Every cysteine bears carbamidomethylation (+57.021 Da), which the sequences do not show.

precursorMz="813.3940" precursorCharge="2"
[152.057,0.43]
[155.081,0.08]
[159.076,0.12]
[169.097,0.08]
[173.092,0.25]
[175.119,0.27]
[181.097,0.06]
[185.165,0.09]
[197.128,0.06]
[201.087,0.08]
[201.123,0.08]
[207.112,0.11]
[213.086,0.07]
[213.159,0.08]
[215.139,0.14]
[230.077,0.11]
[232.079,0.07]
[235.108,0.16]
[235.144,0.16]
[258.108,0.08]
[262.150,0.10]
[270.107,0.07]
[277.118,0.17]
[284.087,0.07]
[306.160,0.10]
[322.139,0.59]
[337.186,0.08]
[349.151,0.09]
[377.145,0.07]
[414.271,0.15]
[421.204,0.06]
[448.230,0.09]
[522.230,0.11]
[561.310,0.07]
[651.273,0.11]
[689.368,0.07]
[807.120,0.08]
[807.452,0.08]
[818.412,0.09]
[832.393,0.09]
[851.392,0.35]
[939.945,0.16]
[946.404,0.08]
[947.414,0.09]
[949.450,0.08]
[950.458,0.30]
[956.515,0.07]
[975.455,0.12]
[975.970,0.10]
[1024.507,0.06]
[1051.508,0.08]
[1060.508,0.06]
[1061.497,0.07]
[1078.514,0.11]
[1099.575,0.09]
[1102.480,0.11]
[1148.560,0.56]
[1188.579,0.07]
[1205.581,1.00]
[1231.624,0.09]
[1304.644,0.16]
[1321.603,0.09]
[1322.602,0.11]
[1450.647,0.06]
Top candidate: SAYVGPTVSIESEMR
Conf.: 99%
Not ruled out: none
Theoretical neutral mass: 1624.7767 Da
Intensity explained: 47%
Source protein: DNA gyrase subunit A (gyrA, Q5LRS4)
Organism: Ruegeria pomeroyi
Precursor neutral mass: 1624.773 Da
Stretches of unproven order: S1-A2, S9-I10, S12-E13
What each peak is:
* 155.081 = int. GP
* 159.076 = b2
* 175.119 = y1
* 201.123 = int. TV
* 207.112 = int. AY-CO
* 235.108 = int. AY
* 306.160 = y2
* 322.139 = b3
* 421.204 = b4
* 522.230 = y4
* 651.273 = y5
* 851.392 = y7
* 950.458 = y8
* 1051.508 = y9
* 1148.560 = y10
* 1205.581 = y11
* 1304.644 = y12

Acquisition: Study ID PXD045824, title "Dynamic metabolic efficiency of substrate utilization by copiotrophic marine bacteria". The study's record names Alteromonas macleodii and Ruegeria pomeroyi DSS-3. Conditions of this sample: strain: DSS-3; material: cells; medium: glucose + acetate. Digested with trypsin. Instrument of acquisition: Orbitrap Fusion.